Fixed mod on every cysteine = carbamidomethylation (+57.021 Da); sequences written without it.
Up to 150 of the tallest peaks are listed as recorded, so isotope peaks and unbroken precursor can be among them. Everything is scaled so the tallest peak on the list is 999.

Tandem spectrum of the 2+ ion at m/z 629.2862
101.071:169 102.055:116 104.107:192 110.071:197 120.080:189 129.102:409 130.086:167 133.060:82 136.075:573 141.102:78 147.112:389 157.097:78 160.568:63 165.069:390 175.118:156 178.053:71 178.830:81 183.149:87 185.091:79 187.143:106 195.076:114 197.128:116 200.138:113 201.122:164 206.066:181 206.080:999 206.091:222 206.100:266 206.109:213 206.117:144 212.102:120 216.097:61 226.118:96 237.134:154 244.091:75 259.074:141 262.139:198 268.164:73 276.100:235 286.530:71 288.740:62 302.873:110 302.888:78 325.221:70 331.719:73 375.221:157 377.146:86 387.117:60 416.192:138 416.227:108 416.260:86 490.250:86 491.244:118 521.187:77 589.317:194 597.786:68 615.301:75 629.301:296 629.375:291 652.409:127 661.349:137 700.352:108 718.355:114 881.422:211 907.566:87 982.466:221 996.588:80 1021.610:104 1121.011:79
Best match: M(+15.99)QTYEVDLN(+0.98)K (prob. 0.99)
Modifications: oxidation on M1 and deamidation on N9; Elemental formula: C53H84N12O21S; Calculated mass: 1256.5595 Da; Precursor mass error: -1.3 ppm; Explained intensity: 34%; Bonds covered: 8 of 9; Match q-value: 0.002; From protein: Succinate dehydrogenase [ubiquinone] iron-sulfur subunit, mitochondrial (Sdhb, Q9CQA3); Species: Mus musculus; Stretches of unproven order: M1-Q2
Ion assignments:
* 101.071 = immonium Q
* 102.055 = immonium E
* 129.102 = y1-H2O
* 130.086 = y1-NH3
* 136.075 = immonium Y
* 147.112 = y1
* 212.102 = b2-CH4SO
* 259.074 = b2-NH3
* 262.139 = y2
* 276.100 = b2
* 375.221 = y3
* 377.146 = b3
* 490.250 = y4
* 589.317 = y5
* 700.352 = y6-H2O
* 718.355 = y6
* 881.422 = y7
* 982.466 = y8

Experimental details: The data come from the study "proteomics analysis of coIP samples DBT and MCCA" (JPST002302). The origin of the sample is Mus musculus. Sample details: genotype: wild type; treatment: anti-MCCA antibody pull-down. Proteins were subjected to digestion with trypsin. The instrument was Q Exactive, and the fragmentation method was HCD.